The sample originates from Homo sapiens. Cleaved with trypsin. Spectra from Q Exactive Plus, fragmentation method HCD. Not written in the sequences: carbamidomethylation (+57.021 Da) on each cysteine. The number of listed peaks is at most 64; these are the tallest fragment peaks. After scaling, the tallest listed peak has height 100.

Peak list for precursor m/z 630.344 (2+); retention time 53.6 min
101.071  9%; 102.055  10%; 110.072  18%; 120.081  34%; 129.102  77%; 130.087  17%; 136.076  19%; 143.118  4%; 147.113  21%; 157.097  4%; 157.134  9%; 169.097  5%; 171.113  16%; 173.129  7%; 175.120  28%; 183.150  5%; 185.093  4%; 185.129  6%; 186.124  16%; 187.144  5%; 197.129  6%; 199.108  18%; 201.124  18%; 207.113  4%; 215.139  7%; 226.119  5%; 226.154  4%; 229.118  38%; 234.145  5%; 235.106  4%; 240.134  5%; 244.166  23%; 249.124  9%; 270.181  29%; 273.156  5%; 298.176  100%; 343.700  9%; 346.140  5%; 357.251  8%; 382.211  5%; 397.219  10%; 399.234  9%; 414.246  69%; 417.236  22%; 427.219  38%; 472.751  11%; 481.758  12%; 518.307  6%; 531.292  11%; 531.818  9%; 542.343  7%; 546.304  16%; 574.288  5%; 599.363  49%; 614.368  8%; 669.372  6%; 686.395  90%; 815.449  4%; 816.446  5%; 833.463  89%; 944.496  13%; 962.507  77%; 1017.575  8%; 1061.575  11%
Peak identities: y1 = 175.120 | y4 = 414.246 | y5 = 542.343 | y6 = 599.363 | y7 = 686.395 | y7++ = 343.700 | y8 = 833.463 | y8++ = 417.236 | y9 = 962.507 | y9++ = 481.758 | y10 = 1061.575 | y10++ = 531.292 | b2 = 199.108 | b3 = 298.176 | b4 = 427.219 | b5 = 574.288 | y4-NH3 = 397.219 | y7-NH3 = 669.372 | y8-H2O = 815.449 | y9-H2O = 944.496 | y9-H2O++ = 472.751 | a2 = 171.113 | a3 = 270.181 | int(PA) = 169.097 | int(GK) = 186.124 | int(VE-CO) = 201.124 | int(FS-CO) = 207.113 | int(KP) = 226.154 | int(VE) = 229.118 | int(FS) = 235.106 | int(PAA) = 240.134 | int(SGK) = 273.156 | Imm-E = 102.055 | Imm-F = 120.081
Ranked matches:
1) [+27.9949]-GIVEFSGKPAAR (0.90)
Formula: C56H90N16O17
Theoretical neutral mass: 1258.6670 Da
Explained intensity: 72%
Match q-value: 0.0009
Protein: Non-POU domain-containing octamer-binding protein (NONO, Q15233)
Position in protein: 191-202
Neutral mass: 1258.673 Da
Residues the ladder does not order: G1-I2, P9-A11